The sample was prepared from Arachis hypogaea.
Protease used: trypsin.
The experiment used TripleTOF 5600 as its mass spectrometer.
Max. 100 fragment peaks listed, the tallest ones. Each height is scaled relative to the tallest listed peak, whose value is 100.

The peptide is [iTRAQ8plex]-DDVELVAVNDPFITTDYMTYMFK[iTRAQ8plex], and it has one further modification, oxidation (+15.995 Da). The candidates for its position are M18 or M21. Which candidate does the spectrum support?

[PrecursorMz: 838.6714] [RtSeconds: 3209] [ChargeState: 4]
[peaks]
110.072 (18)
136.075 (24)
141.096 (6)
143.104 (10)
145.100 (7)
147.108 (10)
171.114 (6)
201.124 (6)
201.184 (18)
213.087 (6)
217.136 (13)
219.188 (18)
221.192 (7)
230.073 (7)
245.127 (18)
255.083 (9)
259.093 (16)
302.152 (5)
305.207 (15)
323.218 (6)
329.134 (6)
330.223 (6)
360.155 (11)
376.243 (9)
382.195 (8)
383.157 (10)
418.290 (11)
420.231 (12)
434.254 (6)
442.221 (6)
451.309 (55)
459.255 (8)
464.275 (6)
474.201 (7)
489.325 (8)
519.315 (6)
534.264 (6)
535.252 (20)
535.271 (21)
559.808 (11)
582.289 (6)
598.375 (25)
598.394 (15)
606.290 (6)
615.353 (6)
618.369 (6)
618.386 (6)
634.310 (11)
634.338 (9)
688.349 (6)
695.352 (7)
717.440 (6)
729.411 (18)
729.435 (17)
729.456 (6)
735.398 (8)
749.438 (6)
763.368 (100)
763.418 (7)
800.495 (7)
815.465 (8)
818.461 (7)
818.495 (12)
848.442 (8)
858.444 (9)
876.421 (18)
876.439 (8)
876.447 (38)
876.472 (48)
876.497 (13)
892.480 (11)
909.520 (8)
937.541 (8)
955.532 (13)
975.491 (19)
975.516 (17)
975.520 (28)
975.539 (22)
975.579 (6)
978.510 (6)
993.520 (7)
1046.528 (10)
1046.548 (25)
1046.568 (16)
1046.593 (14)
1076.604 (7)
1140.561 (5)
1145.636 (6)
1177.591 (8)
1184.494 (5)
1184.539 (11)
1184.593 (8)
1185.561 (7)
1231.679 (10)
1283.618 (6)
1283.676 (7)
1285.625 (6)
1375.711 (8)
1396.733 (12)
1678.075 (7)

The modified residue is M18: [iTRAQ8plex]-DDVELVAVNDPFITTDYM[Oxidation]TYMFK[iTRAQ8plex]. y3 at 729.435, y4 at 892.480 and y5 at 993.520: consistent with M18, not with M21.

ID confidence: 0.98
Peak labels: y2 = 598.394 | y3 = 729.435 | y4 = 892.480 | y5 = 993.520 | y6 = 1140.561 | b2 = 535.271 | b3 = 634.338 | b4 = 763.368 | b5 = 876.472 | b6 = 975.539 | b7 = 1046.568 | b8 = 1145.636 | y5-H2O = 975.520 | y7-H2O = 1285.625 | b5-H2O = 858.444 | internal-DPF = 360.155 | internal-NDPF = 474.201 | imm Y = 136.075